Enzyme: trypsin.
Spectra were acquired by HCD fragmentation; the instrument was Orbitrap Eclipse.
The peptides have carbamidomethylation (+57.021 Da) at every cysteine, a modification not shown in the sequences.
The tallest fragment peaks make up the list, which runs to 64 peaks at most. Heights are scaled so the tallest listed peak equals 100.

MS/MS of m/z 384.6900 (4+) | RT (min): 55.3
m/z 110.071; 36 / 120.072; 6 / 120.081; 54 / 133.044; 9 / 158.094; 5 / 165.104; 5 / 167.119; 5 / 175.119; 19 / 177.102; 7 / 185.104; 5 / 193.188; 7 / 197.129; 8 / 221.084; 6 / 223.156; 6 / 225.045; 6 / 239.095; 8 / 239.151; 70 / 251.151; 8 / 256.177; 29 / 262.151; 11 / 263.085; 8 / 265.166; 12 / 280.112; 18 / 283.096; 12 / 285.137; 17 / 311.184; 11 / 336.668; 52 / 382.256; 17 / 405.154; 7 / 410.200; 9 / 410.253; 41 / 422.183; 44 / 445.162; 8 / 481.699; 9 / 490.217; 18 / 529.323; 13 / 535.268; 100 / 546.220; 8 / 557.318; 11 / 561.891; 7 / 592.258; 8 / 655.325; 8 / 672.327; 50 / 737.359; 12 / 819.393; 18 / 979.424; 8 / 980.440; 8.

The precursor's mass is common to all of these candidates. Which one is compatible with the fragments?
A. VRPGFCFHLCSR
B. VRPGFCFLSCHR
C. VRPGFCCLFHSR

A; VRPGFCFHLCSR.

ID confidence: firm, 99%
Annotation: 110.071 -> imm. H; 120.081 -> b2-NH3++; 133.044 -> imm. C(cam); 158.094 -> y1-NH3; 175.119 -> y1; 223.156 -> int. HL-CO; 239.151 -> b2-NH3; 251.151 -> int. HL; 256.177 -> b2; 262.151 -> y2; 285.137 -> int. FH; 311.184 -> int. RPG; 336.668 -> y5++; 382.256 -> a4; 405.154 -> y3-NH3; 410.200 -> y6++; 410.253 -> b4; 422.183 -> y3; 445.162 -> int. CFH; 481.699 -> y7-NH3++; 490.217 -> y7++; 529.323 -> a5; 535.268 -> y4; 557.318 -> b5; 592.258 -> y9++; 672.327 -> y5; 819.393 -> y6; 979.424 -> y7